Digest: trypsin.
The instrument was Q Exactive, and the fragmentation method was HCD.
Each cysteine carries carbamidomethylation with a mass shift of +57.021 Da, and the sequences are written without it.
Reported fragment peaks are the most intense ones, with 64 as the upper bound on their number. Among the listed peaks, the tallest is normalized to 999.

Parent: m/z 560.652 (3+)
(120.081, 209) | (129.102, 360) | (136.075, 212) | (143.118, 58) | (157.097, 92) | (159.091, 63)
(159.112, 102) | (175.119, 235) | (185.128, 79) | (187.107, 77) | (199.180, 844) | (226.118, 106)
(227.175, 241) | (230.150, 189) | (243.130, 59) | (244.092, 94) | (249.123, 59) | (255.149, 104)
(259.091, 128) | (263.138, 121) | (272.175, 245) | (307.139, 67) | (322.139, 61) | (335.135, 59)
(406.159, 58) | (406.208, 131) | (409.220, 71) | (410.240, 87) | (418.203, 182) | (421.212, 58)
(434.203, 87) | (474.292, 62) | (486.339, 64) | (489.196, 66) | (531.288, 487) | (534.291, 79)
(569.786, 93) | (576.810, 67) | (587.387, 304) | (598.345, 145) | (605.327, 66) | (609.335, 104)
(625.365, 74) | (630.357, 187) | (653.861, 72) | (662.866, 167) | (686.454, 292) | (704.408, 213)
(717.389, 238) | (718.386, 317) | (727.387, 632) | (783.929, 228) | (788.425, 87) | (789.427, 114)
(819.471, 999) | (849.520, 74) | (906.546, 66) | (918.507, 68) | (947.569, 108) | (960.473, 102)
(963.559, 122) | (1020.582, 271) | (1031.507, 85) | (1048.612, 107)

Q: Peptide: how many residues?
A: A total of 14 residues.

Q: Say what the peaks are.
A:
- imm(F), 120.081
- y1, 175.119
- a2, 199.180
- b2, 227.175
- internal-TK, 230.150
- internal-FT, 249.123
- internal-EE, 259.091
- internal-EEF, 406.159
- y3, 409.220
- y7++, 410.240
- y10++, 598.345
- y5, 609.335
- y11-H2O++, 653.861
- y11++, 662.866
- y6-H2O, 704.408
- y12-H2O++, 718.386
- y12++, 727.387
- y13++, 783.929
- y7, 819.471
- y8, 947.569
- y9, 1048.612

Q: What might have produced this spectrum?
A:
* IIEEFTKPLSLSFR | 99%

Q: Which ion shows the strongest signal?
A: The peak at m/z 819.471 is the ion y7, which here means the last 7 residues (PLSLSFR), charge 1+.

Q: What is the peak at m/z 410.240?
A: The peak at m/z 410.240 belongs to y7++, i.e. the last 7 residues (PLSLSFR), charge 2+.